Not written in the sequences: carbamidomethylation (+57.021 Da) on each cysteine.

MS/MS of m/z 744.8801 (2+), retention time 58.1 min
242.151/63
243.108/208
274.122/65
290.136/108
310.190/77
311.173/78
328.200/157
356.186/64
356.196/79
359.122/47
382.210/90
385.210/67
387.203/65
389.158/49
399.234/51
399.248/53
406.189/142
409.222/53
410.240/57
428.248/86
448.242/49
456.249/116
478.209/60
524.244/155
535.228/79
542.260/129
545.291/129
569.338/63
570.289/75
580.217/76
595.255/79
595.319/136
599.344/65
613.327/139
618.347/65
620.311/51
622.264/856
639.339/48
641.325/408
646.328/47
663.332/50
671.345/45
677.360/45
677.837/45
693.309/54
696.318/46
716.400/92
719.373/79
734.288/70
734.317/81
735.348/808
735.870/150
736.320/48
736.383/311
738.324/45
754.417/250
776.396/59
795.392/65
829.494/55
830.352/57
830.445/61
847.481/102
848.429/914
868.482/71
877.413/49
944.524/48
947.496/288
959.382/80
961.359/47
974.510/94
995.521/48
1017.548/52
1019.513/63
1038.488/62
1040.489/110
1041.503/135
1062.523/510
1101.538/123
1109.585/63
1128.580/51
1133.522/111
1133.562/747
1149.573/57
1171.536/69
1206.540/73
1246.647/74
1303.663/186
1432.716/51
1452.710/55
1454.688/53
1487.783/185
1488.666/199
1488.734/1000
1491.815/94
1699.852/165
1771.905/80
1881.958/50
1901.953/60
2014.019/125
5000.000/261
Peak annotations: b(3)+ = 243.11, QGVA internal = 356.20, y(3)-NH3+ = 389.16, y(3)+ = 406.19, y(4)+ = 535.23, a(7)+ = 613.33, y(5)+ = 622.26, b(7)+ = 641.33, y(6)+ = 735.35, prec-H2O++ = 735.87, b(8)+ = 754.42, y(7)+ = 848.43, y(11)+ = 1246.65, y(12)+ = 1303.66
Ranking:
1. GQGVADLLISECAR | 99%
PTMs: only the fixed ones
Theoretical neutral mass: 1487.7402 Da
Explained intensity: 32%
Bond coverage: 7 of 13
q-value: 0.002
Protein match: N-acetyltransferase domain-containing protein (XAT740_LOCUS25671, A0A814Z6B5)
Observed mass: 1487.746 Da

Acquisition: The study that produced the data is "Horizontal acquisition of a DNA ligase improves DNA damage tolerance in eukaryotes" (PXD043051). The sample analysed here came from Adineta vaga. Sample details: material: whole animal soluble protein extract. Peptides were generated by digestion with trypsin. Mass spectrometer: timsTOF Pro.